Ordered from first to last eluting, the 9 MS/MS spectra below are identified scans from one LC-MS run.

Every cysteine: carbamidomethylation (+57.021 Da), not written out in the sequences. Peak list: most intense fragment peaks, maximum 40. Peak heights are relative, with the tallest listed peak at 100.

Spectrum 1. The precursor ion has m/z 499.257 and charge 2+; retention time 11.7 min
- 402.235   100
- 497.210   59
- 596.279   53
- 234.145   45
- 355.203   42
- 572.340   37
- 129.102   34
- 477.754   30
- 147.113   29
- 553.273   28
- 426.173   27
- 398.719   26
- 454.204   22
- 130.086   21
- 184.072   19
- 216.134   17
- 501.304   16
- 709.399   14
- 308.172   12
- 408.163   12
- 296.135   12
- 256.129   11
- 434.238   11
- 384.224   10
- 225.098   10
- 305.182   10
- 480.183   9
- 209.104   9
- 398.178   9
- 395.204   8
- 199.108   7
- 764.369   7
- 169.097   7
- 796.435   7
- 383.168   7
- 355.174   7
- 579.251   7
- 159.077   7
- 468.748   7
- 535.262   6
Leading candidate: (carb)-SASHAVPASK
P(correct): 99%
Intensity explained: 84%
Species: Homo sapiens
Neutral mass: 996.499 Da
Ion assignments:
| m/z | ion |
|---|---|
| 147.113 | y1 |
| 234.145 | y2 |
| 305.182 | y3 |
| 402.235 | y4 |
| 501.304 | y5 |
| 572.340 | y6 |
| 709.399 | y7 |
| 355.203 | y7(2+) |
| 796.435 | y8 |
| 398.719 | y8(2+) |
| 434.238 | y9(2+) |
| 426.173 | b4 |
| 497.210 | b5 |
| 596.279 | b6 |
| 764.369 | b8 |
| 129.102 | y1-18 |
| 130.086 | y1-17 |
| 216.134 | y2-18 |
| 384.224 | y4-18 |
| 184.072 | b2-18 |
| 408.163 | b4-18 |
| 398.178 | a4 |
| 159.077 | int(AS) |
| 169.097 | int(PA) |
| 209.104 | int(HA) |
| 225.098 | int(SH) |
| 256.129 | int(PAS) |
| 296.135 | int(ASH) |
| 308.172 | int(HAV) |
| 395.204 | int(SHAV) |

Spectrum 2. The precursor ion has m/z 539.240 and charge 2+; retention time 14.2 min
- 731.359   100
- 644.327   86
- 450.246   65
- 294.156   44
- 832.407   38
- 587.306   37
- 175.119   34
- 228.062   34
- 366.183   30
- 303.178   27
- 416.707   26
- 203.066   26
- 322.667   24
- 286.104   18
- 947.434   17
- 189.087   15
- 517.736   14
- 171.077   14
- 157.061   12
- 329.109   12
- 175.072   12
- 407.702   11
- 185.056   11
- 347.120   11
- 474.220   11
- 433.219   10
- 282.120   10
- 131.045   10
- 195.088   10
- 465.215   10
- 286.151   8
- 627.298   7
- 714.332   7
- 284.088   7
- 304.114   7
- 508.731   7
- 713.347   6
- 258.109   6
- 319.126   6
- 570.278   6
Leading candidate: (carb)-SDTSGHFQR
P(correct): 99%
Intensity explained: 89%
Species: Homo sapiens
Neutral mass: 1076.465 Da
Ion assignments:
| m/z | ion |
|---|---|
| 175.119 | y1 |
| 303.178 | y2 |
| 450.246 | y3 |
| 587.306 | y4 |
| 294.156 | y4(2+) |
| 644.327 | y5 |
| 322.667 | y5(2+) |
| 731.359 | y6 |
| 366.183 | y6(2+) |
| 832.407 | y7 |
| 416.707 | y7(2+) |
| 947.434 | y8 |
| 474.220 | y8(2+) |
| 131.045 | b1 |
| 347.120 | b3 |
| 286.151 | y2-17 |
| 433.219 | y3-17 |
| 570.278 | y4-17 |
| 627.298 | y5-17 |
| 713.347 | y6-18 |
| 714.332 | y6-17 |
| 407.702 | y7-18(2+) |
| 465.215 | y8-18(2+) |
| 228.062 | b2-18 |
| 329.109 | b3-18 |
| 319.126 | a3 |
| 171.077 | int(TS-18) |
| 189.087 | int(TS) |
| 195.088 | int(GH) |
| 282.120 | int(SGH) |
| 286.104 | int(DTS-18) |
| 304.114 | int(DTS) |

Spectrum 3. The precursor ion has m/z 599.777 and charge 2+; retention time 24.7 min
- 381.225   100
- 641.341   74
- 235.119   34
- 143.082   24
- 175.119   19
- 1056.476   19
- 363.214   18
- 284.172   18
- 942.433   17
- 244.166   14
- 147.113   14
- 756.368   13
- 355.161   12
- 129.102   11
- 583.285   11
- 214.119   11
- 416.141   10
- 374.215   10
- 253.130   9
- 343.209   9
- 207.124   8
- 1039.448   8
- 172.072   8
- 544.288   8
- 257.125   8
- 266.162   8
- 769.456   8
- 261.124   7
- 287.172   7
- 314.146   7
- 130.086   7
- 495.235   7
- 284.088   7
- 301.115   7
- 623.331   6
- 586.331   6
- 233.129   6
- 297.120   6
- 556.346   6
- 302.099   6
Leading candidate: (carb)-VNGEDPYPHK
P(correct): 99%
Intensity explained: 78%
Species: Homo sapiens
Neutral mass: 1197.539 Da
Ion assignments:
| m/z | ion |
|---|---|
| 147.113 | y1 |
| 284.172 | y2 |
| 381.225 | y3 |
| 544.288 | y4 |
| 641.341 | y5 |
| 756.368 | y6 |
| 942.433 | y8 |
| 1056.476 | y9 |
| 143.082 | b1 |
| 257.125 | b2 |
| 314.146 | b3 |
| 129.102 | y1-18 |
| 130.086 | y1-17 |
| 266.162 | y2-18 |
| 363.214 | y3-18 |
| 1039.448 | y9-17 |
| 297.120 | b3-17 |
| 172.072 | int(NG) |
| 207.124 | int(PH-28) |
| 233.129 | int(PY-28) |
| 235.119 | int(PH) |
| 261.124 | int(PY) |
| 284.088 | int(GED-18) |
| 301.115 | int(NGE) |
| 302.099 | int(GED) |
| 416.141 | int(NGED) |
| 495.235 | int(PYPH) |

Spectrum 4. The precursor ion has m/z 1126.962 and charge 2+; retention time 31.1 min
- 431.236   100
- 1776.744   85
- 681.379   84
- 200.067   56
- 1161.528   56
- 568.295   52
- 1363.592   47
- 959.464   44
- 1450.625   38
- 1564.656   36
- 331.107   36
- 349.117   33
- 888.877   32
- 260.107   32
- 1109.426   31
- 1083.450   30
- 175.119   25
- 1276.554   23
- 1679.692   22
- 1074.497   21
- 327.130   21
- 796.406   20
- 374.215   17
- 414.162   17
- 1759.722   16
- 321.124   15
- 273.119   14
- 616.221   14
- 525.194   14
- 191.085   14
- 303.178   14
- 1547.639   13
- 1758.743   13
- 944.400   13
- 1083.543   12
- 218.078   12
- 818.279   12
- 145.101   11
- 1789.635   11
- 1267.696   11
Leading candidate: (carb)-SSMQPDNSSDSDYDLHGAQR
P(correct): 99%
Intensity explained: 85%
Species: Homo sapiens
Neutral mass: 2251.909 Da
Ion assignments:
| m/z | ion |
|---|---|
| 175.119 | y1 |
| 303.178 | y2 |
| 374.215 | y3 |
| 431.236 | y4 |
| 568.295 | y5 |
| 681.379 | y6 |
| 796.406 | y7 |
| 959.464 | y8 |
| 1074.497 | y9 |
| 1161.528 | y10 |
| 1276.554 | y11 |
| 1363.592 | y12 |
| 1450.625 | y13 |
| 1564.656 | y14 |
| 1679.692 | y15 |
| 1776.744 | y16 |
| 888.877 | y16(2+) |
| 218.078 | b2 |
| 349.117 | b3 |
| 1547.639 | y14-17 |
| 1758.743 | y16-18 |
| 1759.722 | y16-17 |
| 200.067 | b2-18 |
| 331.107 | b3-18 |
| 321.124 | a3 |
| 260.107 | int(MQ) |
| 327.130 | int(PDN) |
| 414.162 | int(PDNS) |
| 616.221 | int(PDNSSD) |

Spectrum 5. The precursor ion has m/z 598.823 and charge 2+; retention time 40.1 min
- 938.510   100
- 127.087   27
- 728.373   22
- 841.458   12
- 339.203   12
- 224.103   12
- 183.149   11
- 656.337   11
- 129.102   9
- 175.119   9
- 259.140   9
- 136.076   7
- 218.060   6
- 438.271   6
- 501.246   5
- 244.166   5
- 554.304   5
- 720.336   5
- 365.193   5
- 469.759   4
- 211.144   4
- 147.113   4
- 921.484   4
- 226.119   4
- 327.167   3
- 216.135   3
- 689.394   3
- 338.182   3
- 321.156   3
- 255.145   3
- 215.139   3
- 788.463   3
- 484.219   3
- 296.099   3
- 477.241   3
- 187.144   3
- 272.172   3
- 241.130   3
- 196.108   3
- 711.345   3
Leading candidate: (carb)-SKPLQVYYR
P(correct): 99%
Intensity explained: 64%
Species: Homo sapiens
Neutral mass: 1195.631 Da
Ion assignments:
| m/z | ion |
|---|---|
| 175.119 | y1 |
| 338.182 | y2 |
| 501.246 | y3 |
| 728.373 | y5 |
| 841.458 | y6 |
| 938.510 | y7 |
| 469.759 | y7(2+) |
| 259.140 | b2 |
| 321.156 | y2-17 |
| 484.219 | y3-17 |
| 711.345 | y5-17 |
| 921.484 | y7-17 |
| 241.130 | b2-18 |
| 183.149 | int(PL-28) |
| 211.144 | int(PL) |
| 339.203 | int(PLQ) |
| 438.271 | int(PLQV) |
| 136.076 | immonium Y |

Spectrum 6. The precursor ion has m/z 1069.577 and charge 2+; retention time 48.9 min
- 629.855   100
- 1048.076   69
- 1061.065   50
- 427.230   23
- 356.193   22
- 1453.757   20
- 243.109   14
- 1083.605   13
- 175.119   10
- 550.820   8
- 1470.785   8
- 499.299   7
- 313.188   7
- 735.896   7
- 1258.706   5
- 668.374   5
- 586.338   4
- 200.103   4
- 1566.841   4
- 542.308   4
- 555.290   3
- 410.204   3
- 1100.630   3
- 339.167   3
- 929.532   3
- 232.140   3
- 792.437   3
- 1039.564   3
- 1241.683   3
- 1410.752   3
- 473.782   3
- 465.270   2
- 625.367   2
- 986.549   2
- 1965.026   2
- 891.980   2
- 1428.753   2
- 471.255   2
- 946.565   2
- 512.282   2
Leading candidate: (carb)-AQLAQLPDSAPGPPPRPQVR
P(correct): 99%
Intensity explained: 79%
Species: Homo sapiens
Neutral mass: 2137.139 Da
Ion assignments:
| m/z | ion |
|---|---|
| 175.119 | y1 |
| 499.299 | y4 |
| 946.565 | y8 |
| 1100.630 | y10 |
| 550.820 | y10(2+) |
| 586.338 | y11(2+) |
| 1258.706 | y12 |
| 629.855 | y12(2+) |
| 1470.785 | y14 |
| 735.896 | y14(2+) |
| 792.437 | y15(2+) |
| 891.980 | y17(2+) |
| 243.109 | b2 |
| 356.193 | b3 |
| 427.230 | b4 |
| 555.290 | b5 |
| 668.374 | b6 |
| 929.532 | y8-17 |
| 986.549 | y9-17 |
| 1083.605 | y10-17 |
| 542.308 | y10-17(2+) |
| 1241.683 | y12-17 |
| 1453.757 | y14-17 |
| 1566.841 | y15-17 |
| 339.167 | b3-17 |
| 410.204 | b4-17 |
| 1061.065 | precursor-17(2+) |
| 200.103 | int(AQ) |
| 313.188 | int(QLA) |

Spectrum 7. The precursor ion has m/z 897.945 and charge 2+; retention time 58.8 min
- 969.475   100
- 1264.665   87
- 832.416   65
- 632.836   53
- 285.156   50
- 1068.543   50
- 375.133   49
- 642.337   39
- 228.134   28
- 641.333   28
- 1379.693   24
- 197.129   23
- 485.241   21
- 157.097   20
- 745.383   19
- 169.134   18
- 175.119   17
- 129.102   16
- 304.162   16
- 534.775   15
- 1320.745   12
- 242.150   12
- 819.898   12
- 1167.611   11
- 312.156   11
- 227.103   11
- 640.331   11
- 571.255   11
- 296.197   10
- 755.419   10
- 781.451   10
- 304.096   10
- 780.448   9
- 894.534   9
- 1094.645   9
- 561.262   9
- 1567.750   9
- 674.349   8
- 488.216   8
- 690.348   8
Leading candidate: (carb)-IAGMDPVVHSALQEER
P(correct): 99%
Intensity explained: 82%
Species: Homo sapiens
Neutral mass: 1793.875 Da
Ion assignments:
| m/z | ion |
|---|---|
| 175.119 | y1 |
| 304.162 | y2 |
| 561.262 | y4 |
| 674.349 | y5 |
| 745.383 | y6 |
| 832.416 | y7 |
| 969.475 | y8 |
| 485.241 | y8(2+) |
| 1068.543 | y9 |
| 534.775 | y9(2+) |
| 1167.611 | y10 |
| 1264.665 | y11 |
| 632.836 | y11(2+) |
| 1379.693 | y12 |
| 690.348 | y12(2+) |
| 1567.750 | y14 |
| 819.898 | y15(2+) |
| 157.097 | b1 |
| 228.134 | b2 |
| 285.156 | b3 |
| 129.102 | a1 |
| 169.134 | int(PV-28) |
| 197.129 | int(PV) |
| 242.150 | int(LQ) |
| 296.197 | int(PVV) |
| 304.096 | int(GMD) |
| 312.156 | int(DPV) |
| 375.133 | int(AGMD) |

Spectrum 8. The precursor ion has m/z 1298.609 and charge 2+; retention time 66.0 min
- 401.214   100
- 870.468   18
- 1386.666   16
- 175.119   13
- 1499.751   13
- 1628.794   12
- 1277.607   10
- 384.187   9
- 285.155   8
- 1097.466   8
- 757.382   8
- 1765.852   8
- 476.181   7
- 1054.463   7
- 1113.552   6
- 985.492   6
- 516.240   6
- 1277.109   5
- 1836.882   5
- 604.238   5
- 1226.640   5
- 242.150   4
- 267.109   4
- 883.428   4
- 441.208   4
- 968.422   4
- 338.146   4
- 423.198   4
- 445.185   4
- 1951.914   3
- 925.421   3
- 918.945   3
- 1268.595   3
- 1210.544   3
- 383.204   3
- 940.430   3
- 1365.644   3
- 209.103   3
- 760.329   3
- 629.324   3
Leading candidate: (carb)-LQCSLDAHEICLQDIQLDPER
P(correct): 99%
Intensity explained: 87%
Species: Homo sapiens
Neutral mass: 2595.203 Da
Ion assignments:
| m/z | ion |
|---|---|
| 175.119 | y1 |
| 401.214 | y3 |
| 516.240 | y4 |
| 629.324 | y5 |
| 757.382 | y6 |
| 870.468 | y7 |
| 985.492 | y8 |
| 1113.552 | y9 |
| 1226.640 | y10 |
| 1386.666 | y11 |
| 1499.751 | y12 |
| 1628.794 | y13 |
| 1765.852 | y14 |
| 883.428 | y14(2+) |
| 1836.882 | y15 |
| 918.945 | y15(2+) |
| 1951.914 | y16 |
| 285.155 | b2 |
| 445.185 | b3 |
| 760.329 | b6 |
| 968.422 | b8 |
| 1097.466 | b9 |
| 1210.544 | b10 |
| 383.204 | y3-18 |
| 384.187 | y3-17 |
| 940.430 | a8 |
| 209.103 | int(AH) |
| 242.150 | int(LQ) |
| 267.109 | int(HE) |
| 338.146 | int(AHE) |
| 476.181 | int(CSLD) |

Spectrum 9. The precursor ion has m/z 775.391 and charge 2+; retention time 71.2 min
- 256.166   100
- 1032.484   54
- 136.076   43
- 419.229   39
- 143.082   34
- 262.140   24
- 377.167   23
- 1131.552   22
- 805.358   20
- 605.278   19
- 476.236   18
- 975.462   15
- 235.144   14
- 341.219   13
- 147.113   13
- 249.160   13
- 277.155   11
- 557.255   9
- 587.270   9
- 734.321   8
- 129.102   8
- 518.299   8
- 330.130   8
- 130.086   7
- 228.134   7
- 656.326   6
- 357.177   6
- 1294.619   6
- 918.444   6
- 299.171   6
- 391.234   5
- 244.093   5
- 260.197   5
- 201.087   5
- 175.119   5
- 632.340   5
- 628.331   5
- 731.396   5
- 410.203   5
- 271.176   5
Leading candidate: (carb)-VLYVGGLAEEVDDK
P(correct): 99%
Intensity explained: 86%
Species: Homo sapiens
Neutral mass: 1548.767 Da
Ion assignments:
| m/z | ion |
|---|---|
| 147.113 | y1 |
| 262.140 | y2 |
| 377.167 | y3 |
| 476.236 | y4 |
| 605.278 | y5 |
| 734.321 | y6 |
| 805.358 | y7 |
| 918.444 | y8 |
| 975.462 | y9 |
| 1032.484 | y10 |
| 1131.552 | y11 |
| 1294.619 | y12 |
| 143.082 | b1 |
| 256.166 | b2 |
| 419.229 | b3 |
| 518.299 | b4 |
| 632.340 | b6 |
| 129.102 | y1-18 |
| 130.086 | y1-17 |
| 587.270 | y5-18 |
| 391.234 | a3 |
| 201.087 | int(AE) |
| 228.134 | int(GGL) |
| 249.160 | int(LY-28) |
| 277.155 | int(LY) |
| 299.171 | int(GGLA) |
| 330.130 | int(AEE) |
| 136.076 | immonium Y |

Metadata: The sample is from Homo sapiens. The digesting enzyme was trypsin. Ion dissociation was performed by HCD.